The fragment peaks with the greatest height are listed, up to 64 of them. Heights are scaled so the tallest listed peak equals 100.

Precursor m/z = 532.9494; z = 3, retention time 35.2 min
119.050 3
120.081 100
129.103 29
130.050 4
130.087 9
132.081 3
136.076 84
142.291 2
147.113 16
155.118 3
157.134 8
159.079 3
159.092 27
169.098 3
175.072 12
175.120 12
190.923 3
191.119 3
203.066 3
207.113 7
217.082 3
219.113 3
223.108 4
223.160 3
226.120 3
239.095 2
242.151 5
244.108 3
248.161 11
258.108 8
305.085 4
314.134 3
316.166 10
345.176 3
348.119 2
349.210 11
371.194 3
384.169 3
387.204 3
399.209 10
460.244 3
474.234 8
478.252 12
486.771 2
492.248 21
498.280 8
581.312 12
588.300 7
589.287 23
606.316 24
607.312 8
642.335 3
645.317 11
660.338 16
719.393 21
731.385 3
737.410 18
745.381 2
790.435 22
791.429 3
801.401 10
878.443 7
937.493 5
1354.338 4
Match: TDKFPAFAIQETTK (0.99)
Modifications: none
Chemical formula: C73H113N17O23
Bond coverage: 11 of 13
Species: Sordaria macrospora
Order not fixed by the main ion series: T1-D2, P5-A6
Interpreted peaks:
119.050 3 ?
120.081 100 Imm-F
129.103 29 y1-H2O
130.050 4 ?
130.087 9 y1-NH3
132.081 3 ?
136.076 84 ?
142.291 2 ?
147.113 16 y1
155.118 3 ?
157.134 8 ?
159.079 3 ?
159.092 27 ?
169.098 3 internal PA
175.072 12 ?
175.120 12 ?
190.923 3 ?
191.119 3 internal AF-CO
203.066 3 ?
207.113 7 ?
217.082 3 b2
219.113 3 internal AF
223.108 4 ?
223.160 3 ?
226.120 3 ?
239.095 2 ?
242.151 5 internal IQ
244.108 3 ?
248.161 11 y2
258.108 8 internal QE
305.085 4 ?
314.134 3 ?
316.166 10 internal FPA
345.176 3 b3
348.119 2 ?
349.210 11 y3
371.194 3 internal IQE
384.169 3 ?
387.204 3 y7-NH3²⁺
399.209 10 ?
460.244 3 y4-H2O
474.234 8 b4-H2O
478.252 12 y4
486.771 2 ?
492.248 21 b4
498.280 8 ?
581.312 12 ?
588.300 7 y5-H2O
589.287 23 ?
606.316 24 y5
607.312 8 ?
642.335 3 b6-H2O
645.317 11 ?
660.338 16 b6
719.393 21 y6
731.385 3 ?
737.410 18 ?
745.381 2 ?
790.435 22 y7
791.429 3 ?
801.401 10 ?
878.443 7 b8
937.493 5 y8
1354.338 4 ?
Another precursor seems to contribute: DSYADGWGVM(ox)VSHR (3+, m/z 532.57): 175.120 [y1] | 203.066 [b2] | 399.209 [y3] | 498.280 [y4] | 645.317 [y5] | 801.401 [y7]

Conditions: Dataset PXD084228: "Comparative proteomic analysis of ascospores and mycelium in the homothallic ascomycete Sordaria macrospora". Source organism: Sordaria macrospora. Conditions of this sample: genotype: wild type; medium: SWG medium. Digest: trypsin. MS instrument: Q Exactive HF | fragmentation: HCD.